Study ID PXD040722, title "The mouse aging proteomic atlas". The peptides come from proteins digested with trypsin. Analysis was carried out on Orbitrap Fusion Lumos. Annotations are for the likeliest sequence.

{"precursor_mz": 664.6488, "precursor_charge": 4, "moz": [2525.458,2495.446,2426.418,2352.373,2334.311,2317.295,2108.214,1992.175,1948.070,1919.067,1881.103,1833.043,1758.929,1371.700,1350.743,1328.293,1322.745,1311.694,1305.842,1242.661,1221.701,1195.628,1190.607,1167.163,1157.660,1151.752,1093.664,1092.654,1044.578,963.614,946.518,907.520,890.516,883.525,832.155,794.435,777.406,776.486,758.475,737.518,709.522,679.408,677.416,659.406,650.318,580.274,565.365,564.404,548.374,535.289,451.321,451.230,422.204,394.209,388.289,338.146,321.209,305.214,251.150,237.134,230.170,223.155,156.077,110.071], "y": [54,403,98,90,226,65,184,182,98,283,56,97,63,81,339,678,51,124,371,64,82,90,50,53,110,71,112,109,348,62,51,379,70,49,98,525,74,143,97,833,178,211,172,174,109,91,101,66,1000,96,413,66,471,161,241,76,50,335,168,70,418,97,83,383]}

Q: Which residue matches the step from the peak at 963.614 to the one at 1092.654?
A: The difference is 129.040, which corresponds to glutamate (E), residue mass 129.043.

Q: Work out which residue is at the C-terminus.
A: Lysine, written K.

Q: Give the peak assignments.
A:
451.321  y1
548.374  y2
677.416  y3
776.486  y4
1305.842  y6
1919.067  y11
737.518  b1
963.614  b3
1092.654  b4
1221.701  b5
1350.743  b6
2108.214  b10
659.406  y3-H2O
758.475  y4-H2O
709.522  a1
1322.745  a6
1328.293  precursor++
305.214  whole tag
1093.664  b4 M+1

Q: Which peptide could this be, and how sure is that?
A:
- [TMTpro]-K[TMTpro]PEEEEPK[TMTpro]VEPK[TMTpro]	0.99

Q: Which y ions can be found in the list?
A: y1, y2, y3, y4, y6 and y11.

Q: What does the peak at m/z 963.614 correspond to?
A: m/z 963.614 is b3: the first 3 residues (KPE), charge 1+.

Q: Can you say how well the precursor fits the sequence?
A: With a calculated m/z of 664.6482, the error comes to +0.9 ppm.